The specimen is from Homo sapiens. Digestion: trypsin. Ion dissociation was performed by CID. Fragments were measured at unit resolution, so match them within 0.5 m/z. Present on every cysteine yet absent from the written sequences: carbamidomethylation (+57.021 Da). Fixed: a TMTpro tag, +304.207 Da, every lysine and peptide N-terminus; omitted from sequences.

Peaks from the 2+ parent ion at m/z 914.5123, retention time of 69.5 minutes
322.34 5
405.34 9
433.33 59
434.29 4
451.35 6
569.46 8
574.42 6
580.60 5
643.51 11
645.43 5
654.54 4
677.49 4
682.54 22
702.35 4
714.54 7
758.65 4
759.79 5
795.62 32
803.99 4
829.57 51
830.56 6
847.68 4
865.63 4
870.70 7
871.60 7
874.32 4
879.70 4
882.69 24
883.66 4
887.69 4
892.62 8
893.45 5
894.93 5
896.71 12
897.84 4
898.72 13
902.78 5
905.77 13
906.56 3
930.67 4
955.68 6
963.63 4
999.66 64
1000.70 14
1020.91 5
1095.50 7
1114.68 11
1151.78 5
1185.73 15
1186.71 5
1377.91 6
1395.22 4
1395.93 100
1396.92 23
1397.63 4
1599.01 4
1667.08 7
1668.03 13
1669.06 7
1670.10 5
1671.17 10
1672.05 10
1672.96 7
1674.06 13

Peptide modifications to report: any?
Nope.

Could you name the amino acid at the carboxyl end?
The residue is arginine (R).

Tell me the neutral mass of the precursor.
Take the m/z, subtract 1.00728, multiply what remains by 2, and you get 1827.010 Da.

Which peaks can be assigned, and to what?
574.42: y(5), 702.35: y(6), 898.72: y(8), 999.66: y(9), 1114.68: y(10), 1185.73: y(11), 1395.93: y(13), 433.33: b(1), 643.51: b(3), 714.54: b(4), 829.57: b(5), 930.67: b(6), 1377.91: y(13)-H2O, 405.34: a(1), 905.77: precursor-H2O^2, 434.29: b(1) isotope, 830.56: b(5) isotope, 1000.70: y(9) isotope, 1186.71: y(11) isotope, 1396.92: y(13) isotope

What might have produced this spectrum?
QPLADTPVQGGVWR (very high)